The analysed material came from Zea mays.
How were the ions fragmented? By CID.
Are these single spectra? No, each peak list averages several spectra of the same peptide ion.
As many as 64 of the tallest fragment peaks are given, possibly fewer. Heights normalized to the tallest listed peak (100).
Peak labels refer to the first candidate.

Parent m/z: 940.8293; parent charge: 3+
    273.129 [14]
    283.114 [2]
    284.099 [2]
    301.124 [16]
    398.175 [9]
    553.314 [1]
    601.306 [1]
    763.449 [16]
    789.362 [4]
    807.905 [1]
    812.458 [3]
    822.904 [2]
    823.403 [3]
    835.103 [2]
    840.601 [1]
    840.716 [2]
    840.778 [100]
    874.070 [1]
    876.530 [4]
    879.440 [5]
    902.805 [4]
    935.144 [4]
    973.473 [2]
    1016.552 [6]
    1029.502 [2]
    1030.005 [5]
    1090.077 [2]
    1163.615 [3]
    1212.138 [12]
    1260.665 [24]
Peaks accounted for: 840.778 = y21^3, 1260.665 = y21^2, 763.449 = y6, 301.124 = b2, 273.129 = a2, 1212.138 = y20^2, 398.175 = b3, 1016.552 = y17^2, 1030.005 = b17^2 M+1, 935.144 = precursor-17^3, 789.362 = b6, 876.530 = y7, 902.805 = y22^3, 1163.615 = y19^2, 284.099 = b2-17, 1090.077 = y18^2, 1029.502 = b17^2, 283.114 = b2-18, 553.314 = y4, 807.905 = b13^2
Rank 1: NWPPFFPLIHHDISNEIPIHLQR [0.90]
Modified residues: none
Calculated mass: 2819.4660 Da
Bonds covered: 10 of 22